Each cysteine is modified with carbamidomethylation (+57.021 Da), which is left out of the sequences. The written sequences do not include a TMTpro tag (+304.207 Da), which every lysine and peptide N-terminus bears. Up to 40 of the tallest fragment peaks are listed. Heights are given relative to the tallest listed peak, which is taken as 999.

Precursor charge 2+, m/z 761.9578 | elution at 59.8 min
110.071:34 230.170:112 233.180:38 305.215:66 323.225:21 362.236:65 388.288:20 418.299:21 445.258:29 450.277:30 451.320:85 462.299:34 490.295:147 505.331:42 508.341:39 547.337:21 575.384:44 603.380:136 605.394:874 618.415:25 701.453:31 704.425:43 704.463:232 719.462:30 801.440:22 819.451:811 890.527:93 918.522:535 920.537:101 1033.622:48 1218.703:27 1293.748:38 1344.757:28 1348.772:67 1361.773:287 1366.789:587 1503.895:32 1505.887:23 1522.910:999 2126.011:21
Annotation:
parent	1522.910
y3	605.394
b5	819.451
b6	918.522
y4	704.463
b2	490.295
b3	603.380
y6	920.537
a6	890.527
y1	451.320
cleaved tag	305.215
b1	362.236
y7	1033.622
a3	575.384
b4	704.425
y2	508.341
a2	462.299
b5-H2O	801.440
Best match: GQLTDVPGK
How sure: 0.99
Modifications: only the fixed ones
Order taken from the database: none

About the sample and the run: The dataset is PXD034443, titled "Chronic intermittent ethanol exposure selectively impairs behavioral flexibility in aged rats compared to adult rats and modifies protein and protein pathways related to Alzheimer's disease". The biological source of the sample is Rattus norvegicus. The sample: material: hippocampus; time: young adult (8 weeks old at start); tmt mix: ethanol gavage and water gavage rats; fraction: 4. The proteins underwent trypsin digestion. Data were collected on Q Exactive HF.